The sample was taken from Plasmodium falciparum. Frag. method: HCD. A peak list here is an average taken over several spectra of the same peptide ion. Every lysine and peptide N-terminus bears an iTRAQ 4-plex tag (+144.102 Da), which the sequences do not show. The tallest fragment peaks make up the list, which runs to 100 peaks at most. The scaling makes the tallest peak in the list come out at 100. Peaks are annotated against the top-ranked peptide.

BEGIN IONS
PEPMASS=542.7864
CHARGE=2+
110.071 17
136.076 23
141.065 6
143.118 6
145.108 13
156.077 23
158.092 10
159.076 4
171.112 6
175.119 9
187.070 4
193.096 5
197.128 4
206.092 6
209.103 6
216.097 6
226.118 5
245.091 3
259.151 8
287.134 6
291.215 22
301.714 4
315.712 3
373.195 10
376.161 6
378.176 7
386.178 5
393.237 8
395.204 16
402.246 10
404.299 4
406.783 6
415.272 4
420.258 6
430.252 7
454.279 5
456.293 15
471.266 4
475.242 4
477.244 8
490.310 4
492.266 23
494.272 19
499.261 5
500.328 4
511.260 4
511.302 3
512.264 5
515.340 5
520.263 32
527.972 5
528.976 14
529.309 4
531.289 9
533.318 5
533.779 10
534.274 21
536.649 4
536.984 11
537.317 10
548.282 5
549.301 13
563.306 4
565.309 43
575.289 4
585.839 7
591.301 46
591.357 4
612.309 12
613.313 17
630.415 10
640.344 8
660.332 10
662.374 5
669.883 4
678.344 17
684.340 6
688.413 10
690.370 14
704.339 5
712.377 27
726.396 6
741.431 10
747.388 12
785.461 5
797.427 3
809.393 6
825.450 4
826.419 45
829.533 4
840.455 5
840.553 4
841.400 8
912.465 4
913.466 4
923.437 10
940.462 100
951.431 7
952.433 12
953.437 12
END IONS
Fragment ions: 175.119 y(1), 395.204 y(3), 494.272 y(4), 565.309 y(5), 712.377 y(6), 826.419 y(7), 259.151 b(1), 373.195 b(2), 520.263 b(3), 591.301 b(4), 690.370 b(5), 747.388 b(6), 158.092 y(1)-NH3, 378.176 y(3)-NH3, 477.244 y(4)-NH3, 548.282 y(5)-NH3, 809.393 y(7)-NH3, 492.266 a(3), 563.306 a(4), 662.374 a(5), 533.779 parent-H2O(2+), 534.274 parent-NH3(2+), 136.076 Y immonium, 145.108 whole tag
Best match: NNFAVGYR
Confidence: 99%
Next best: -
Modified residues: only the fixed ones
Elemental formula: C46[13C]3H73N14[15N]O13
Order taken from the database: none